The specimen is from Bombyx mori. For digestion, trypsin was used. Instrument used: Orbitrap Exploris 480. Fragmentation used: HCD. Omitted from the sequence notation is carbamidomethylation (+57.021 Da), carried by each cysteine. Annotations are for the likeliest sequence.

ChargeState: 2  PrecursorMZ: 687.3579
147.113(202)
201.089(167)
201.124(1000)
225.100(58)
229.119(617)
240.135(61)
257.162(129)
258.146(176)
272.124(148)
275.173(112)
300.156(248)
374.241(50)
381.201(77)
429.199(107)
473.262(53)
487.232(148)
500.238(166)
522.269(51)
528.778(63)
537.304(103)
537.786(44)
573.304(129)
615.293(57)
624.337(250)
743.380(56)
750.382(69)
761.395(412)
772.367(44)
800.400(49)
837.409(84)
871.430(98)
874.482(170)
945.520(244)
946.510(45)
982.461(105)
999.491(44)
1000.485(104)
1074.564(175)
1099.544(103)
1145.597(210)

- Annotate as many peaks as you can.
  y1 +K (147.11); y2 +Q (275.17); y3 +V (374.24); y4 +Y (537.30); y5 +S (624.34); y6 +H (761.40); y6^2+ (381.20); y7 +I (874.48); y8 +A (945.52); y8^2+ (473.26); y9 +E (1074.56); y9^2+ (537.79); y10 +A (1145.60); y10^2+ (573.30); b2 +DL (229.12); b3 +A (300.16); b4 +E (429.20); b5 +A (500.24); b7 +IH (750.38); b8 +S (837.41); b9 +Y (1000.49); b10 +V (1099.54); y2-H2O (257.16); y2-NH3 (258.15); y6-H2O (743.38); y9-H2O^2+ (528.78); b9-H2O (982.46); a2 (201.12); int AE (201.09); int HS (225.10); int AEA (272.12); int HSYV (487.23)

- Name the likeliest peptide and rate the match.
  {"DLAEAIHSYVQK": 0.99}

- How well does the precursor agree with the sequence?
  Since the calculated m/z is 687.3566, the error works out to +1.9 ppm.

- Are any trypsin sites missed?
  Count: 0.